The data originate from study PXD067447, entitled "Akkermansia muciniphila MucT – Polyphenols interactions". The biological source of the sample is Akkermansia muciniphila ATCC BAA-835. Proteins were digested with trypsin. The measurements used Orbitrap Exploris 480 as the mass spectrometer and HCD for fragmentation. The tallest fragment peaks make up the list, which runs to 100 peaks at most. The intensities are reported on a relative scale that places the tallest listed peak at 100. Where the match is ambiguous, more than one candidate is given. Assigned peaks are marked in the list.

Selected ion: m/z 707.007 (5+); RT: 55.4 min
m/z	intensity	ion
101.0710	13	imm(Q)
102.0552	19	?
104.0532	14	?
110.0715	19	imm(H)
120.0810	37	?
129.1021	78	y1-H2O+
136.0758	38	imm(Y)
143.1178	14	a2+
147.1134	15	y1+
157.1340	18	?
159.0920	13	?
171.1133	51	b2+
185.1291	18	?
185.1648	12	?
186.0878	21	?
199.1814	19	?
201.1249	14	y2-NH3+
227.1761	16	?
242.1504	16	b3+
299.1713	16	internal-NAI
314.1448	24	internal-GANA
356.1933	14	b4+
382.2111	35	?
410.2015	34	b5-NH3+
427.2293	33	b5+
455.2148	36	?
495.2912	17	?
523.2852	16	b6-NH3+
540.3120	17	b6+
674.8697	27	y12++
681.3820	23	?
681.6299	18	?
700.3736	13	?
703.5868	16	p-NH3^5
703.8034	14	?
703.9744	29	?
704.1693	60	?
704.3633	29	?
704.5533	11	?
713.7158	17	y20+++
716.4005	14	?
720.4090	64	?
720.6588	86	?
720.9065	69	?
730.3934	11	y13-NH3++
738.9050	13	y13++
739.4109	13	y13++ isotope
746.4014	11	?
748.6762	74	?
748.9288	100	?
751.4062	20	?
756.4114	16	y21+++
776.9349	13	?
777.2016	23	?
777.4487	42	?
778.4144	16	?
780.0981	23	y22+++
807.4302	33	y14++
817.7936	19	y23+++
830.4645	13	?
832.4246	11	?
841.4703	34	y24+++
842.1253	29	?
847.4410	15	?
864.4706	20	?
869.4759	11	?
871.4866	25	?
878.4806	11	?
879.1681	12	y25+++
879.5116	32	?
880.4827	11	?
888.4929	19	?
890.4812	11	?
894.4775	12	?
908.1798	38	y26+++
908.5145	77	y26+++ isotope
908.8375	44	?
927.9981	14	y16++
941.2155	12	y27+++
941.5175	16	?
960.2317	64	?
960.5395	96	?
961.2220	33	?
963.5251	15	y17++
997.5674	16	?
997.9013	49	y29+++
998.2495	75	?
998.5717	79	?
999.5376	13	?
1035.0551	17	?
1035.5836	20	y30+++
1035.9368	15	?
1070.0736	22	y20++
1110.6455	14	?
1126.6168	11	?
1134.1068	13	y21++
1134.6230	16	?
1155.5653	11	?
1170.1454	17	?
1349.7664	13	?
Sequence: LGANAILGVSLALAKAAAAQLHQPLYRYLGGPNAK [0.99]
Calculated mass: 3529.9885 Da
Share of listed intensity explained: 34%
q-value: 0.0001
Protein: Enolase (eno, B2UQE2)
Protein positions: 108-142
Order not fixed by the main ion series: L1-G2, L7-G8, Q20-L21, P24-A34